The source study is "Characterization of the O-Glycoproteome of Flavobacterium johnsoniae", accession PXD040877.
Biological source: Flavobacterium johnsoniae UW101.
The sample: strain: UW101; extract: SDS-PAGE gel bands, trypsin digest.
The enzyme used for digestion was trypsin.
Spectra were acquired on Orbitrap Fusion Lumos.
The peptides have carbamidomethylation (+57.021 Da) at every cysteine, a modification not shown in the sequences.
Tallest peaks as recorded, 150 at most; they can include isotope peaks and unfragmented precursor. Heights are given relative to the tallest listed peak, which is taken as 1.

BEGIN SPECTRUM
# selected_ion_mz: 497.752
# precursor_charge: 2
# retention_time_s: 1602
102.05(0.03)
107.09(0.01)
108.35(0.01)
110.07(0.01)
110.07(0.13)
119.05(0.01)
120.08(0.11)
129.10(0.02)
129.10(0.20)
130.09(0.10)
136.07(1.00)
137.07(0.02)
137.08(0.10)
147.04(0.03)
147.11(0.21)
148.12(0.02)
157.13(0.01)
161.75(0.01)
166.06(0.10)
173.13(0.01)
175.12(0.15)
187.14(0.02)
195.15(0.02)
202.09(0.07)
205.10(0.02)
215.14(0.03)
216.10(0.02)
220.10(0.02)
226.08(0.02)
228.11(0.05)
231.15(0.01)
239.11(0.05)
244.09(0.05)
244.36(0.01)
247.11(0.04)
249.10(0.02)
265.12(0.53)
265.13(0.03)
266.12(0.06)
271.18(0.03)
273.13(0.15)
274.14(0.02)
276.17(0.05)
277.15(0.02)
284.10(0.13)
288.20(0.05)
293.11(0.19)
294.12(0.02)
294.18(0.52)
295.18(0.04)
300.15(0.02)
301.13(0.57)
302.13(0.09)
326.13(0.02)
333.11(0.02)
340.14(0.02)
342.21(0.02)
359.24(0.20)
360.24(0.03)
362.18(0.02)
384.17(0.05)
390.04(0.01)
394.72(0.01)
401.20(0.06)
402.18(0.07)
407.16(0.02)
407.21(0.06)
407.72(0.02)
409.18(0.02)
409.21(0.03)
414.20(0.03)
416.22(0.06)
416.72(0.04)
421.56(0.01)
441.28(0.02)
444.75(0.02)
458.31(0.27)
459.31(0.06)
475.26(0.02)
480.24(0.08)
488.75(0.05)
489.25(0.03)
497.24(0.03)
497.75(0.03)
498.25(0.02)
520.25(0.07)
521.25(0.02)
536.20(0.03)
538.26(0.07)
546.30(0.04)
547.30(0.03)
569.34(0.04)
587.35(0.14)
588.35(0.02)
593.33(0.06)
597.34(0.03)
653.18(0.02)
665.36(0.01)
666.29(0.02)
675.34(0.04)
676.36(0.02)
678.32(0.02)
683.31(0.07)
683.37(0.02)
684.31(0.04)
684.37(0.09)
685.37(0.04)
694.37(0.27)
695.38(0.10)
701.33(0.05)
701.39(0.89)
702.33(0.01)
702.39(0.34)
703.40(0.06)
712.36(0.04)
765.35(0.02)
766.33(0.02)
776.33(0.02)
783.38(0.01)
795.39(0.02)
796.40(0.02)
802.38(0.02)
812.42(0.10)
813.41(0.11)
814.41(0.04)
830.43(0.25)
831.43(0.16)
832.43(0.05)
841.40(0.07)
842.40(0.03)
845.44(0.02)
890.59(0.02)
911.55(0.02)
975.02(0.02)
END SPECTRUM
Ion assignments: y1 +K at 147.11, y2 +F at 294.18, y3 +D at 409.21, y4 +A at 480.24, y5 +I at 593.33, y6 +T at 694.37, y7++ +H at 416.22, b2 +YH at 301.13, b3 +T at 402.18, b6 +IAD at 701.33, y1-H2O at 129.10, y1-NH3 at 130.09, y2-H2O at 276.17, y2-NH3 at 277.15, y6-H2O at 676.36, y7-H2O++ at 407.21, b3-H2O at 384.17, b6-H2O at 683.31, a2 at 273.13, prec-H2O++ at 488.75, prec++ at 497.75, int. TI-CO at 187.14, int. TI at 215.14, int. HT at 239.11, int. IAD at 300.15, int. TIAD at 401.20, imm. H at 110.07, imm. F at 120.08, imm. Y at 136.07, imm. Y isotope at 137.08, y1 isotope at 148.12, a2 isotope at 274.14, y2 isotope at 295.18, b2 isotope at 302.13, y7-H2O++ isotope at 407.72, y7++ isotope at 416.72, prec-H2O++ isotope at 489.25, prec++ isotope at 498.25, b6-H2O isotope at 684.31, y6 isotope at 695.38, b6 isotope at 702.33
Putative peptide: YHTIADFK - firm
Modifications: none
Molecular formula: C47H67N11O13
Theoretical neutral mass: 993.4920 Da
Organism: Flavobacterium johnsoniae
Residues whose order the peaks leave open: none
Probably mixed in: YENEVALR (2+), giving y1 at 175.12, y2 at 288.20, b2 at 293.11, y3 at 359.24, b3 at 407.16, y4 at 458.31, b4 at 536.20, y5 at 587.35, y6 at 701.39, y7 at 830.43